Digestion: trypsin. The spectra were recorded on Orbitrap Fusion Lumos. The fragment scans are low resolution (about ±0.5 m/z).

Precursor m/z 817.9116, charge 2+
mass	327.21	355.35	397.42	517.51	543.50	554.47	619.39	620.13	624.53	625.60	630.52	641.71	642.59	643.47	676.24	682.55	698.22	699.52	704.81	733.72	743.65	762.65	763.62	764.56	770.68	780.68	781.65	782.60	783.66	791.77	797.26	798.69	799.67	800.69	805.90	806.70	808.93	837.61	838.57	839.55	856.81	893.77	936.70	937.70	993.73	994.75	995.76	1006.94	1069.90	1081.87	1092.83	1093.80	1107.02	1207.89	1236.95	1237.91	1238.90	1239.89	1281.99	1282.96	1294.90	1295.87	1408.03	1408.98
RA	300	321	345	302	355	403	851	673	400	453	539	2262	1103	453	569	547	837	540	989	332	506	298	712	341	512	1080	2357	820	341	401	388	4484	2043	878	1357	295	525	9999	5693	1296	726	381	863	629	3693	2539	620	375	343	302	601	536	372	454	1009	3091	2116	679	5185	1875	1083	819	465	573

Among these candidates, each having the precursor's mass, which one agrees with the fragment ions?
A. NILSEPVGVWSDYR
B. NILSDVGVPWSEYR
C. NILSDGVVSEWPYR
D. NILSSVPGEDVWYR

B.

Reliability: near certain, 99%
Peak annotations:
- b_5, 543.50
- y_4, 554.47
- b_6-H2O, 624.53
- b_6-NH3, 625.60
- b_6, 642.59
- b_6+i, 643.47
- b_7-NH3, 682.55
- b_7, 699.52
- y_12²⁺, 704.81
- a_8, 770.68
- b_8-H2O, 780.68
- b_8-NH3, 781.65
- b_8-NH3+i, 782.60
- b_8, 798.69
- b_8+i, 799.67
- y_6, 837.61
- y_6+i, 838.57
- y_7, 936.70
- y_7+i, 937.70
- y_8, 993.73
- y_8+i, 994.75
- b_10, 1081.87
- y_9, 1092.83
- y_10, 1207.89
- y_11, 1294.90
- y_11+i, 1295.87
- y_12, 1408.03